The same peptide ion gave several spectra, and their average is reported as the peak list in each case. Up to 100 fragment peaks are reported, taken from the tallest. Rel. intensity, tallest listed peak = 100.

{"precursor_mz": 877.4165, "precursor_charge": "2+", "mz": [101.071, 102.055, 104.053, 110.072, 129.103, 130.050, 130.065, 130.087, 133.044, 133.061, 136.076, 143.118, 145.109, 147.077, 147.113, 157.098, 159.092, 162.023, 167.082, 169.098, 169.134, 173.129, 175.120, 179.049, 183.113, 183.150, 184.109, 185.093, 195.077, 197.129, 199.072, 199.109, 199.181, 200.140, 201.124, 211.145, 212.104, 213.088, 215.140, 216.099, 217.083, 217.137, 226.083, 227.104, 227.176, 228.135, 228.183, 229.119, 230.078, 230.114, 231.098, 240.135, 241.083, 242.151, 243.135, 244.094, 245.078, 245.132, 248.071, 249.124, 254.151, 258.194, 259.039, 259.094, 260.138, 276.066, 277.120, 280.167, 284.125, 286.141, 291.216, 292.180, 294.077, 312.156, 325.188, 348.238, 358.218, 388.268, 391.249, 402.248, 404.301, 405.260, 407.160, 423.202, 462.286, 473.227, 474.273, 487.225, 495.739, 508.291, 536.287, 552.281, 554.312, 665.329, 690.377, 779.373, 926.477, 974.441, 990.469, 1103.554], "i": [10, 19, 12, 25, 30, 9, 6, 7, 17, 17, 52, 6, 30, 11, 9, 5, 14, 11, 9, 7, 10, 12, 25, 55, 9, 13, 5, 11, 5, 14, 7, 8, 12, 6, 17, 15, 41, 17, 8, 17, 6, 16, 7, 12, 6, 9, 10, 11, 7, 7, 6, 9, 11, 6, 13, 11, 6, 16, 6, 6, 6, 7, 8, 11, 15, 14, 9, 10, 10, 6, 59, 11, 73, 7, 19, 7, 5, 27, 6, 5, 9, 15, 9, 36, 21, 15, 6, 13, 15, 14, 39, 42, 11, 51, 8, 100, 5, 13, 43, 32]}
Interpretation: [+144.1021]-DYIENPNLMLIDC[+57.0215] (high, 99%)
PTMs: an iTRAQ 4-plex tag on the N-terminus and carbamidomethylation on C13; Formula: C73[13C]3H120N17[15N]O25S2; Monoisotopic mass: 1752.8184 Da; Backbone bonds with an ion: 10 of 12; Stretches of unproven order: P6-N7, M9-L10
Identified fragments: b5+ at 779.373, y2+ at 294.077, y1+ at 179.049, imm(Y) at 136.076, b4+ at 665.329, b7+ at 990.469, b3+ at 536.287, b2+ at 423.202, b8+ at 1103.554, tag ion at 145.109, imm(E) at 102.055, internal-PNL at 325.188, imm(C(cam)) at 133.044, b1+ at 260.138, a3+ at 508.291, y2-H2O+ at 276.066, imm(M) at 104.053, y3+ at 407.160, internal-LML at 358.218

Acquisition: The sample was sourced from Plasmodium falciparum. Fragment ions were generated by HCD.